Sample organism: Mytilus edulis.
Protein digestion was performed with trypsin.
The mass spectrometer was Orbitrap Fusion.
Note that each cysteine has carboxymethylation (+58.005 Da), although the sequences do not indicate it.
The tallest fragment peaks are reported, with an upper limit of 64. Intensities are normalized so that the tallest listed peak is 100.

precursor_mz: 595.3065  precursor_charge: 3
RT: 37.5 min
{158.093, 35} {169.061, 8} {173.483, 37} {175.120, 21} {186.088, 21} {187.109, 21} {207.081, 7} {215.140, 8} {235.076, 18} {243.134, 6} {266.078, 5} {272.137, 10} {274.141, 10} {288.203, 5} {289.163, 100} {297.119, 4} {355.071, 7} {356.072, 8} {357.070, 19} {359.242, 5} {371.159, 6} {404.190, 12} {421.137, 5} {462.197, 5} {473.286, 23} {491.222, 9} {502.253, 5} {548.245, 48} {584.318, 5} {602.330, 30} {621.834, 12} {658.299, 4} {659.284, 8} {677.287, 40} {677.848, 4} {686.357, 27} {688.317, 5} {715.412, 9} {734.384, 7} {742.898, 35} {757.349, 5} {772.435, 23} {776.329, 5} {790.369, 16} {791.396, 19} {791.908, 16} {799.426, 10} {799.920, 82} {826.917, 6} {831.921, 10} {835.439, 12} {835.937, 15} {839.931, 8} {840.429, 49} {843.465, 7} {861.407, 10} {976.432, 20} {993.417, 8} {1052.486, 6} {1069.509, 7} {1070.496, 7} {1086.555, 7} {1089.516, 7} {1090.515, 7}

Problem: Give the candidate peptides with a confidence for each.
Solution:
#1 NANLERENAGLQ[Deamidated]NALR (probable)

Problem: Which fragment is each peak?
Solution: 175.120: y1, 288.203: y2, 359.242: y3, 473.286: y4, 602.330: y5, 715.412: y6, 772.435: y7, 843.465: y8, 1086.555: y10, 621.834: y11 2+, 686.357: y12 2+, 742.898: y13 2+, 799.920: y14 2+, 835.439: y15 2+, 186.088: b2, 1069.509: b10, 677.848: y12-NH3 2+, 734.384: y13-NH3 2+, 826.917: y15-NH3 2+, 169.061: b2-NH3, 1052.486: b10-NH3, 158.093: a2, 272.137: a3, 215.140: internal LE-CO, 243.134: internal LE, 835.937: y15 2+ M+1

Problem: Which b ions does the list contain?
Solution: b2 and b10.

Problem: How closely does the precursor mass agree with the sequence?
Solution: Calc. m/z 595.3064, error +0.2 ppm.

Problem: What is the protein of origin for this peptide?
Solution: Paramyosin (MEDL_24660, A0A8S3RM96), residues 421 to 436.

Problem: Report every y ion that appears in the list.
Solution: y1, y2, y3, y4, y5, y6, y7, y8, y10, y11, y12, y13, y14 and y15.